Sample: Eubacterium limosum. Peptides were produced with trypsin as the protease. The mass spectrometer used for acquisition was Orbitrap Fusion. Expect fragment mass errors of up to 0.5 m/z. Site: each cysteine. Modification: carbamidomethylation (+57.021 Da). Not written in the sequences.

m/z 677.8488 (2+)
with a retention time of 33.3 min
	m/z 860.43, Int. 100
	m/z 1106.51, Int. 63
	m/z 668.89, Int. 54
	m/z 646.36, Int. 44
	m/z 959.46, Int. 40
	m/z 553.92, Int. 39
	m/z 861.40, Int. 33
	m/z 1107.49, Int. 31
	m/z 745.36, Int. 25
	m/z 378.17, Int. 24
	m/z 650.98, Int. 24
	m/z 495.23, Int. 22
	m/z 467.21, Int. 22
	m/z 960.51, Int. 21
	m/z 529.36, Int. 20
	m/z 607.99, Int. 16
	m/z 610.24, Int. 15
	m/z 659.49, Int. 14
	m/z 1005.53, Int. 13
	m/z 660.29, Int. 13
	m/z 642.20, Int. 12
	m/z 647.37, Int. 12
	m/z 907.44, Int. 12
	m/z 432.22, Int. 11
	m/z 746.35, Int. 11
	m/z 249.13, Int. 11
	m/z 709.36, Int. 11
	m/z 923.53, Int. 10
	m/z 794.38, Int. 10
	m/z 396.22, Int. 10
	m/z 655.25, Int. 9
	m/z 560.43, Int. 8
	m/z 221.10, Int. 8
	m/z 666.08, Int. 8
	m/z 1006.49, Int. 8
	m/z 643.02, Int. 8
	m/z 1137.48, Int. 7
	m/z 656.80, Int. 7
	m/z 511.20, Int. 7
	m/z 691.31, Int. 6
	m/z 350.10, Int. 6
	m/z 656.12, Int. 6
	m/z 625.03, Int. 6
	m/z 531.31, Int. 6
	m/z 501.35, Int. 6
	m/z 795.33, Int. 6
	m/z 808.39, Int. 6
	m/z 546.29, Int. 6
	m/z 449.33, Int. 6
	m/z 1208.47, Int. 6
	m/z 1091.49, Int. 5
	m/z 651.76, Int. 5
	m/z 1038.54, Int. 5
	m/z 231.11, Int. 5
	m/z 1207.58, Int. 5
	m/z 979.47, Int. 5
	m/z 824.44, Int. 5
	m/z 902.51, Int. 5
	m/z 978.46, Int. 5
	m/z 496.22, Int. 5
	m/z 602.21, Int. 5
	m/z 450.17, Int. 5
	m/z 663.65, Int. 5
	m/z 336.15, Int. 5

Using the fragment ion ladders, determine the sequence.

From precursor m/z 677.8488 and charge 2+, the neutral mass comes to 1353.683 Da.

y series (read from the C-terminus; start 19.018, water plus a proton):
y(n) 432.22: +413.20 = an unread stretch
y(n) 531.31: +99.09 = V
y(n) 646.36: +115.05 = D
y(n) 745.36: +99.00 = V
y(n) 860.43: +115.07 = D
y(n) 959.46: +99.03 = V
y(n) 1106.51: +147.05 = F
y(n) 1207.58: +101.07 = T
Taking the last y ion from MH+ leaves 147.11 = F

Series: b; read from: N-terminus; start: a proton (1.007):
b2 249.13: +248.12 = possibly F + T, or M(+15.99) + T (order not shown)
b3 396.22: +147.09 = F
b4 495.23: +99.01 = V
b5 610.24: +115.01 = D
b6 709.36: +99.12 = V
b7 824.44: +115.08 = D
b8 923.53: +99.09 = V
b9 1038.54: +115.01 = D
b10 1137.48: +98.94 = V
b11 1208.47: +70.99 = A
From the last b ion to the whole peptide (MH+, less water): 128.21 = K/Q

The peptide that matches is FTFVDVDVDVAK, with a calculated mass of 1353.682 Da. The mass differences alone cannot distinguish K from Q.

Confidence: 99%
Fragment annotation:
221.10  a2
231.11  b2-H2O
249.13  b2
378.17  b3-H2O
396.22  b3
432.22  y4
467.21  a4
495.23  b4
496.22  b4+i
531.31  y5
553.92  y10^2
610.24  b5
646.36  y6
647.37  y6+i
668.89  parent-H2O^2
691.31  b6-H2O
709.36  b6
745.36  y7
746.35  y7+i
824.44  b7
860.43  y8
861.40  y8+i
923.53  b8
959.46  y9
960.51  y9+i
1038.54  b9
1106.51  y10
1107.49  y10+i
1137.48  b10
1207.58  y11
1208.47  b11